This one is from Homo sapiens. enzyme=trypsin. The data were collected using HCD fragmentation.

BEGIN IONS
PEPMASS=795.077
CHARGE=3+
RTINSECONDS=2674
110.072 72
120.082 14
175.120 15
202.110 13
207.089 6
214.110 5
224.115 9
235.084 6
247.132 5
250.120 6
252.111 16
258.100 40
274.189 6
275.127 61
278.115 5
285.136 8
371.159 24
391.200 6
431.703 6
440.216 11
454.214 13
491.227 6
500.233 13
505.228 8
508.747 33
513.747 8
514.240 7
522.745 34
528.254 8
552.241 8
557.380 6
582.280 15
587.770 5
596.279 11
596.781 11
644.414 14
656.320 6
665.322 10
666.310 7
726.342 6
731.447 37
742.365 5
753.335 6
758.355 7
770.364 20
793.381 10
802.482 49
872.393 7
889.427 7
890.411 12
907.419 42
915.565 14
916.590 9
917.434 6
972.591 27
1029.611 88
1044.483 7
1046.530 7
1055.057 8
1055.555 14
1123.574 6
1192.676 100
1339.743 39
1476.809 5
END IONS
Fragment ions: 175.120 [y1] | 274.189 [y2] | 557.380 [y5] | 644.414 [y6] | 731.447 [y7] | 802.482 [y8] | 915.565 [y9] | 972.591 [y10] | 1029.611 [y11] | 1192.676 [y12] | 1339.743 [y13] | 1476.809 [y14] | 1055.057 [y19 2+] | 1123.574 [y20 2+] | 275.127 [b2] | 552.241 [b4] | 665.322 [b5] | 793.381 [b6] | 907.419 [b7] | 454.214 [b7 2+] | 1044.483 [b8] | 522.745 [b8 2+] | 596.279 [b9 2+] | 371.159 [b3-H2O] | 587.770 [b9-NH3 2+] | 247.132 [a2] | 224.115 [int. HN-CO] | 250.120 [int. NY-CO] | 252.111 [int. HN] | 278.115 [int. NY] | 285.136 [int. HF] | 391.200 [int. NYL] | 110.072 [immonium H] | 120.082 [immonium F] | 596.781 [b9 2+ iso1] | 1055.555 [y19 2+ iso1]
Peptide: HHNYLQNHFYGGLASSALVVR 99%
Modified residues: none | Formula: C108H159N33O29 | From protein: Amine oxidase [copper-containing] 2 (AOC2, O75106) | Location: 437-457 | Protein's organism: Homo sapiens | Stretches of unproven order: N3-Y4, A17-V19